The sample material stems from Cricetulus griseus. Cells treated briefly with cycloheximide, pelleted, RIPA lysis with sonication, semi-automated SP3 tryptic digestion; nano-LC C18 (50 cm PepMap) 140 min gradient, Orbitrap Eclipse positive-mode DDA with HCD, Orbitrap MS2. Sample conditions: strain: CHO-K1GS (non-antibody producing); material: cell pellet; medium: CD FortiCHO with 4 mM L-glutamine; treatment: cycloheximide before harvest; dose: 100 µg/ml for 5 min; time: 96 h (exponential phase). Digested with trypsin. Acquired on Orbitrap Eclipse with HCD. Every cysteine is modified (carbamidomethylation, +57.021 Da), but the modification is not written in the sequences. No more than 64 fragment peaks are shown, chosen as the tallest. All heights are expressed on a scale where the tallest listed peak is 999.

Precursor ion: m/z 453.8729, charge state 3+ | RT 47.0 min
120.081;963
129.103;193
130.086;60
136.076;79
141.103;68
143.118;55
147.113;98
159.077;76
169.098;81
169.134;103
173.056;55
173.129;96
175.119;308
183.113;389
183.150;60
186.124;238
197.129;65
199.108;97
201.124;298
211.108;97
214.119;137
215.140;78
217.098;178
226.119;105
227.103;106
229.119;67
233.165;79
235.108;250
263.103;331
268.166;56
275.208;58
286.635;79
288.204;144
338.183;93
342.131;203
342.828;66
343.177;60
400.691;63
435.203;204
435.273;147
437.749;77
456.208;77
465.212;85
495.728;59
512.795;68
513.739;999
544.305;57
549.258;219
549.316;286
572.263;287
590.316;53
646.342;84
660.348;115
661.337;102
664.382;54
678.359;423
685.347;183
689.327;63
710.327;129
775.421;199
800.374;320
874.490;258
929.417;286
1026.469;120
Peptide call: FDAPEDLHMER
Probability: 99%
Chemical formula: C58H86N16O20S | Calculated monoisotopic mass: 1358.5925 Da | Explained intensity: 55% | Bonds covered: 8 of 10 | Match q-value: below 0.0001 | Neutral mass: 1358.597 Da | Order not shown by the fragments: F1-D2, M9-E10
Marked peaks:
  513.739 y8++
  120.081 immonium F
  263.103 b2+
  800.374 y6+
  175.119 y1+
  201.124 DL-CO internal
  572.263 y4+
  929.417 y7+
  235.108 a2+
  549.258 y9++
  435.203 y3+
  342.131 PED internal
  685.347 y5+
  1026.469 y8+
  227.103 PE internal
  199.108 PE-CO internal
  465.212 y7++
  169.098 AP internal
  286.635 y4++
  456.208 y7-H2O++
  141.103 AP-CO internal
  229.119 DL internal
  342.828 y8+++
  400.691 y6++
  343.177 y5++